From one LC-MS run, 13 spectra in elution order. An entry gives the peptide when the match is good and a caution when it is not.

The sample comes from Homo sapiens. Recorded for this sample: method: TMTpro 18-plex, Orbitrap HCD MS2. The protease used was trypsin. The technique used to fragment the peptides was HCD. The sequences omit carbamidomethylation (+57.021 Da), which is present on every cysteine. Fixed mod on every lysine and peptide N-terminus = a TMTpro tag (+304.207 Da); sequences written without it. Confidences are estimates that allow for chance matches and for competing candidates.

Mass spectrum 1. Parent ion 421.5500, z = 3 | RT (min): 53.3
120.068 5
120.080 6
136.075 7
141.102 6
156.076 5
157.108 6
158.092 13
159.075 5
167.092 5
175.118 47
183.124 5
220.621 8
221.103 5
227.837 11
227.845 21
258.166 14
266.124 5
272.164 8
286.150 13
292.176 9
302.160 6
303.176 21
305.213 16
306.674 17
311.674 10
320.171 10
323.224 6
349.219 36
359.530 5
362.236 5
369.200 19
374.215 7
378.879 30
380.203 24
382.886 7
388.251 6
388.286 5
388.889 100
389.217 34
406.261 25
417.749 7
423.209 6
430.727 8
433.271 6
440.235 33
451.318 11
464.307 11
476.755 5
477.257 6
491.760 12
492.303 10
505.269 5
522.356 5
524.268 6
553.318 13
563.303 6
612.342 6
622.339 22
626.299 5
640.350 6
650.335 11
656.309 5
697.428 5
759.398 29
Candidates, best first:
* THS(+79.97)LHQR 95%
Mods: phosphorylation on S3
Calculated mass: 1261.6253 Da
Backbone bonds with an ion: 6 of 6
Protein's organism: Homo sapiens
Peak identities: 388.889 prec-H3PO4+++, 175.118 y1+, 440.235 y3+, 759.398 y6-H3PO4+, 406.261 b1+, 380.203 y6-H3PO4++, 622.339 y5-H3PO4+, 303.176 y2+, 306.674 b3-H3PO4++, 305.213 whole tag, 286.150 y2-NH3+, 553.318 y4+, 158.092 y1-NH3+, 311.674 y5-H3PO4++, 220.621 y3++, 272.164 b2++, 423.209 y3-NH3+, 157.108 y1-H2O+, 612.342 b3-H3PO4+, 266.124 internal HQ

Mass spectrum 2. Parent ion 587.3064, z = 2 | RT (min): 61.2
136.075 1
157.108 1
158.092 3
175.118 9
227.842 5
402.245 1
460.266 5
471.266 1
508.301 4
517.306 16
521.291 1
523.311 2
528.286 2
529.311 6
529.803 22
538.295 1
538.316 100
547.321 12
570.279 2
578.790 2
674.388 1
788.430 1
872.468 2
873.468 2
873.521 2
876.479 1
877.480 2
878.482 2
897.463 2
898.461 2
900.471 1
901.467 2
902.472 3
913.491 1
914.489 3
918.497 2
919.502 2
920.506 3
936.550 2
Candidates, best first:
* SRGS(+79.97)NLR 85%
* something else 15%
Mods: phosphorylation on S4
Calculated mass: 1172.5988 Da
Backbone bonds with an ion: 2 of 6
Protein's organism: Homo sapiens
Peak identities: 538.316 prec-H3PO4++, 175.118 y1+, 158.092 y1-NH3+, 578.790 prec-NH3++, 528.286 y5-H3PO4+, 157.108 y1-H2O+, 674.388 b4-H3PO4+, 788.430 b5-H3PO4+, 402.245 y3+, 471.266 y4-H3PO4+

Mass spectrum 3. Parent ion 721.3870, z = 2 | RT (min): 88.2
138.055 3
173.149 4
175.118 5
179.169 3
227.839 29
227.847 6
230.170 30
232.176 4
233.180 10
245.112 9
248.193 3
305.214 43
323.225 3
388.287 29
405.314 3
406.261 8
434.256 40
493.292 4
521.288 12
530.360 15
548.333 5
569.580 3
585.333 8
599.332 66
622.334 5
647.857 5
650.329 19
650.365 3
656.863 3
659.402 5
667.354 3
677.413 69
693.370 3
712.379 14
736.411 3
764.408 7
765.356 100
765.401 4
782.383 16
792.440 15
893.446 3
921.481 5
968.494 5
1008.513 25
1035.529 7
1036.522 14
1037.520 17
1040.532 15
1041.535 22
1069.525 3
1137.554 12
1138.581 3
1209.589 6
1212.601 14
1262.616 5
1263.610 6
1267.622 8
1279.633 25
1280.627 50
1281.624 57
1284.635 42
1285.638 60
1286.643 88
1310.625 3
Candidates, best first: unknown

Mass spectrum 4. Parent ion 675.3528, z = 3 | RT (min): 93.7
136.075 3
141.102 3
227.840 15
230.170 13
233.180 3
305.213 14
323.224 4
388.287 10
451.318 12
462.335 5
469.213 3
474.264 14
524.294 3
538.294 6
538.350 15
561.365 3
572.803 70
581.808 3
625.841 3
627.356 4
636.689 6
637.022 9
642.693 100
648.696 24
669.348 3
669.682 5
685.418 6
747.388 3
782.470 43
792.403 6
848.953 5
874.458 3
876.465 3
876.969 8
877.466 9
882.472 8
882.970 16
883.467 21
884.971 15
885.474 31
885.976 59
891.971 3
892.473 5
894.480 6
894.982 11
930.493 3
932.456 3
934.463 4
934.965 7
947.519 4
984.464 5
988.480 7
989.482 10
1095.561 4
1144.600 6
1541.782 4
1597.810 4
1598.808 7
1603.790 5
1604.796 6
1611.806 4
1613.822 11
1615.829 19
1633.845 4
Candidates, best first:
* RIHT(+79.97)GQRPY(+79.97)K 30%
* something else 70%
Peak identities: 474.264 y4++, 538.294 y5++, 669.682 prec-NH3+++, 947.519 y4+, 136.075 Imm-Y, 930.493 y4-NH3+

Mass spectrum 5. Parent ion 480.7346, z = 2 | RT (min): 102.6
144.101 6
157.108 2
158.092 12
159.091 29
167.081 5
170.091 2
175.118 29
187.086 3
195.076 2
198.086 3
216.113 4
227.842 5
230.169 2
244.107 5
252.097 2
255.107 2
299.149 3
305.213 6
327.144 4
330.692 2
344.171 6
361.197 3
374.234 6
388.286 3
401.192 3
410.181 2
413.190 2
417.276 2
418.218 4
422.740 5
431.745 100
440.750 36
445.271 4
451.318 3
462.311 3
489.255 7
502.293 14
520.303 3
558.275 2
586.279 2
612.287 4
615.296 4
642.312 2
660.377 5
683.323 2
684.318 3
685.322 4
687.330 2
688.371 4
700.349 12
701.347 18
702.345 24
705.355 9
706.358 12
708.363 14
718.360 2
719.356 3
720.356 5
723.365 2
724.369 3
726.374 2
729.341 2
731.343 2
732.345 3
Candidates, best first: unassigned

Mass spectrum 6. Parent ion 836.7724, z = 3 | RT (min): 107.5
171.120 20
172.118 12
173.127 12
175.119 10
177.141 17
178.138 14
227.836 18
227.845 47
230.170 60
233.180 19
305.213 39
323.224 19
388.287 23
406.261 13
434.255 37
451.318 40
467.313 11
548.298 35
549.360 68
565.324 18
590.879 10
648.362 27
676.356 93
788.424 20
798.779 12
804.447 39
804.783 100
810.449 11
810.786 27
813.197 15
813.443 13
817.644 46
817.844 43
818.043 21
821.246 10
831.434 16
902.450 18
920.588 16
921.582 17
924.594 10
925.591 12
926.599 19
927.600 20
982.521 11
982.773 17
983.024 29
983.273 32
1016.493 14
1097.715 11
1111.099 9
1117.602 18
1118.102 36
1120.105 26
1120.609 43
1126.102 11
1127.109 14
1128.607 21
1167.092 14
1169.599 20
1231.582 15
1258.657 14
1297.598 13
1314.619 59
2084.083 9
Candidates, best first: not identified

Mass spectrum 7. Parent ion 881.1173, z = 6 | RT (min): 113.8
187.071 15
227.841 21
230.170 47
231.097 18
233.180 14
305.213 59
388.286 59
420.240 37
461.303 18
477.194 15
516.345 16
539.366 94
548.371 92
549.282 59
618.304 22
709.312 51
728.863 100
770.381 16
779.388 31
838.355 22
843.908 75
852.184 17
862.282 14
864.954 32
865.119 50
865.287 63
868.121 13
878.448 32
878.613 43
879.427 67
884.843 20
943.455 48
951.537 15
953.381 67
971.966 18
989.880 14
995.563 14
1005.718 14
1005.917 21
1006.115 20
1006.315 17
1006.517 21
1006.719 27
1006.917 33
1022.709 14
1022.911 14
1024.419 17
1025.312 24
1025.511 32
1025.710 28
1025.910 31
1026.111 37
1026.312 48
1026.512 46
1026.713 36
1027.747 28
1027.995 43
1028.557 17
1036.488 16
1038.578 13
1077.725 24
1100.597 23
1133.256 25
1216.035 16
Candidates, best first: no peptide assigned

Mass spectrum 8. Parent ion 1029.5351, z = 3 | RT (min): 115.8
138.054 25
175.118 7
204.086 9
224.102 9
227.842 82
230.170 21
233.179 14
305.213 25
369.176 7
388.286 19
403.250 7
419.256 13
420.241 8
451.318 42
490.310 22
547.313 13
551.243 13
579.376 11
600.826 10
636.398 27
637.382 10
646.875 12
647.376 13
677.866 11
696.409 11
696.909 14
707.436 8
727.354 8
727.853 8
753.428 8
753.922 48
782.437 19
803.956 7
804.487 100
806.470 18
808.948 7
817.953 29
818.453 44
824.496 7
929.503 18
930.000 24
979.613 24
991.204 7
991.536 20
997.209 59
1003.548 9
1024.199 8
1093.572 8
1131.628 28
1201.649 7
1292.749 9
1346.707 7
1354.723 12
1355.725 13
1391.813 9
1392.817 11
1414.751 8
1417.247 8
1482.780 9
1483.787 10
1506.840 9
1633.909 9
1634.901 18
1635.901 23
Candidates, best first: no peptide assigned

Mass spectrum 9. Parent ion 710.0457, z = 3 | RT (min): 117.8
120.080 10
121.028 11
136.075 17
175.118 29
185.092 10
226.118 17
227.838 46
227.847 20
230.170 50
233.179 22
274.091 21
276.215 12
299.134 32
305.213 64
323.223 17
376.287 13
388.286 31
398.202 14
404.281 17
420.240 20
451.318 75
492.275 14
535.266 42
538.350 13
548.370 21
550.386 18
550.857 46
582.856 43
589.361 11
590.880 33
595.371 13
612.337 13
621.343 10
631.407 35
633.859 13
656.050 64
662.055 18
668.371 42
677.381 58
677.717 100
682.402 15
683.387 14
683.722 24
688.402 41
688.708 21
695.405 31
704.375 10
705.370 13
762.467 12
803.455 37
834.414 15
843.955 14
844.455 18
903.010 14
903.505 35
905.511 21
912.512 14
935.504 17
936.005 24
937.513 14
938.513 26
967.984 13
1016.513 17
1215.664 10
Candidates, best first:
* DDGLEKS(+79.97)PM(+15.99)K 75%
* something else 25%
Peak identities: 677.717 prec-H3PO4+++ isotope, 451.318 y1+, 305.213 whole tag, 677.381 prec-H3PO4+++, 535.266 b2+, 668.371 b7-H3PO4++, 631.407 y3-CH4SO+, 695.405 y3+, 688.708 prec-CH4SO+++, 420.240 b1+, 834.414 b5+, 633.859 b6++, 705.370 b4+

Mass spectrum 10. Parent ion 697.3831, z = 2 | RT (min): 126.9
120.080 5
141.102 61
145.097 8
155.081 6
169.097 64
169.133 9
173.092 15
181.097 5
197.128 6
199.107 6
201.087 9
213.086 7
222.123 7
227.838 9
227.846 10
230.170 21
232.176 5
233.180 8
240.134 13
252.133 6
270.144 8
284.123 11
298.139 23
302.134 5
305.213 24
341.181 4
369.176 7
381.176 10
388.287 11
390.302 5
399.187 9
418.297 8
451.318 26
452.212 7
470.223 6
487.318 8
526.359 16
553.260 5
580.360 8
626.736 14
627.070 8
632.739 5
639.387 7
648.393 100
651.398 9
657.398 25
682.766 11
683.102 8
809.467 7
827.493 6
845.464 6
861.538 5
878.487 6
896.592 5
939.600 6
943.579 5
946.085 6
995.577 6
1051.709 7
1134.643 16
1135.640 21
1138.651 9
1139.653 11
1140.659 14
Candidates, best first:
* LS(+79.97)SAAEK 80%
* something else 20%
Peak identities: 648.393 prec-H3PO4++, 451.318 y1+, 305.213 whole tag, 651.398 y3+, 418.297 b1+, 487.318 b2-H3PO4+, 580.360 y2+, 809.467 y5+, 845.464 b6-H3PO4+, 878.487 y6-H3PO4+, 390.302 a1+

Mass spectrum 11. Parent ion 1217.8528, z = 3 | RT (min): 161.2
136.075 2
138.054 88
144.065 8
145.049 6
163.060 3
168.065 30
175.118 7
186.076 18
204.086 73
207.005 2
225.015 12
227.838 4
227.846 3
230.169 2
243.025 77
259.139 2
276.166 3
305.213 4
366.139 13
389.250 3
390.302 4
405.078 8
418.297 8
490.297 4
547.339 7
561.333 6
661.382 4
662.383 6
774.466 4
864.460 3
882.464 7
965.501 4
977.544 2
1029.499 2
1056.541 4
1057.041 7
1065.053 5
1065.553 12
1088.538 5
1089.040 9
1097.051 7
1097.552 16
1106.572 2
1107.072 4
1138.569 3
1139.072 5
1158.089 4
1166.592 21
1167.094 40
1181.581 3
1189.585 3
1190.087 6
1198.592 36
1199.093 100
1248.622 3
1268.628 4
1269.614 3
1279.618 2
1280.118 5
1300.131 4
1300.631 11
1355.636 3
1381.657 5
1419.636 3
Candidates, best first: no reliable match

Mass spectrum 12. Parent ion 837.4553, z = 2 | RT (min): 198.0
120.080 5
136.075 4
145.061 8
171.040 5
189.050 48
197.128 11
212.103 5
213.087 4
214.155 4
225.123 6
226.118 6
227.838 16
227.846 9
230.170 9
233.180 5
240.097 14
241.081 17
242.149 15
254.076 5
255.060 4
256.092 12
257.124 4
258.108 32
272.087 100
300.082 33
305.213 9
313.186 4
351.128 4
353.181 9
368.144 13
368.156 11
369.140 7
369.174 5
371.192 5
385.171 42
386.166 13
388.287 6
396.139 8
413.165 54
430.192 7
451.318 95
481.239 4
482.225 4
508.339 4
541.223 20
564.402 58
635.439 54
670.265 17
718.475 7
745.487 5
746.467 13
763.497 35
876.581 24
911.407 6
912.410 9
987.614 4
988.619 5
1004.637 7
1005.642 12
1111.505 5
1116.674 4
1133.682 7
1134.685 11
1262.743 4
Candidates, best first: unknown

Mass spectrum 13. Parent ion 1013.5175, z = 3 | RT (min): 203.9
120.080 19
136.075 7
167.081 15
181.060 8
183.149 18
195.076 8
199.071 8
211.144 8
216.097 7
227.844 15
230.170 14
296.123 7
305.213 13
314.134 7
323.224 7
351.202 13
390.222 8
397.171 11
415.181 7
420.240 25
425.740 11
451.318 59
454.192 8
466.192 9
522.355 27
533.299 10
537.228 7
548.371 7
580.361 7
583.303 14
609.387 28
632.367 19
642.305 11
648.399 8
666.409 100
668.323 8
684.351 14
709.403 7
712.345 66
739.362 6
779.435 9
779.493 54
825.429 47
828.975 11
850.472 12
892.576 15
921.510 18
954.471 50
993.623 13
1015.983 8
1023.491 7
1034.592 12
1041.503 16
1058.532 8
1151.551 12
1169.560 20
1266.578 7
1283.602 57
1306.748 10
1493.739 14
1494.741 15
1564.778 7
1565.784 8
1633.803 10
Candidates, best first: unidentified